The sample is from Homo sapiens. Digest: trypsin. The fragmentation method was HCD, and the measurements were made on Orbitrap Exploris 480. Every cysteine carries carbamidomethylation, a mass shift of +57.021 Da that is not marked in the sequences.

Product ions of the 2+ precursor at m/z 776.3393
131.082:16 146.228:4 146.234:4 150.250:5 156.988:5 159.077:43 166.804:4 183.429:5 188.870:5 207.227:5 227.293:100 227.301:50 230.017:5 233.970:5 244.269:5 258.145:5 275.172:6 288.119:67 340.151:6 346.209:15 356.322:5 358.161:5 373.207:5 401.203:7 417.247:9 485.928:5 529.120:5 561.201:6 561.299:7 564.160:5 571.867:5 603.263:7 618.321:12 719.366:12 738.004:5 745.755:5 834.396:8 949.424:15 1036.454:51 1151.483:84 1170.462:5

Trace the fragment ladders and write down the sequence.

The precursor ion at m/z 776.3393 carries charge 2+, so its neutral mass is 1550.664 Da.

y series, read from the C-terminus, beginning at water plus a proton (19.018):
y2 275.172: +256.154 = maybe K + Q; order not shown
y3 346.209: +71.037 = A
y4 417.247: +71.038 = A
y6 561.299: +144.052 = maybe G + S; order not shown
y7 618.321: +57.022 = G
y8 719.366: +101.045 = T
y9 834.396: +115.030 = D
y10 949.424: +115.028 = D
y11 1036.454: +87.030 = S
y12 1151.483: +115.029 = D
From: last y ion; to: whole peptide (MH+); difference: 400.19 = a stretch of undetermined residues

The b series goes from the N-terminus, and its starting value is a proton (1.007):
b2 159.077: +158.070 = maybe A + S, or G + T; order not shown
b3 288.119: +129.042 = E
b4 401.203: +113.084 = L/I
b6 603.263: +202.060 = maybe A + M, or D + S; order not shown

That gives <gap 158.070>ELDSDDTG<gap 144.052>AA<gap 256.154>; these steps do not settle the rest. Leu and Ile weigh the same, so both are written L.

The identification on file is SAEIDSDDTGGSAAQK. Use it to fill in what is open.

SA accounts for the 158.070 gap (calc. 158.069).
GS accounts for the 144.052 gap (calc. 144.053).
QK accounts for the 256.154 gap (calc. 256.154).
Its calculated mass is 1550.670 Da, and the precursor gives 1550.664.

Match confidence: 99%
Ions assigned: 1151.48 (y12), 288.12 (b3), 1036.45 (y11), 159.08 (b2), 131.08 (a2), 346.21 (y3), 949.42 (y10), 618.32 (y7), 719.37 (y8), 417.25 (y4), 834.40 (y9), 401.20 (b4), 561.30 (y6), 603.26 (b6), 340.15 (int(EID-18)), 275.17 (y2), 358.16 (int(EID)), 258.15 (y2-17), 373.21 (a4)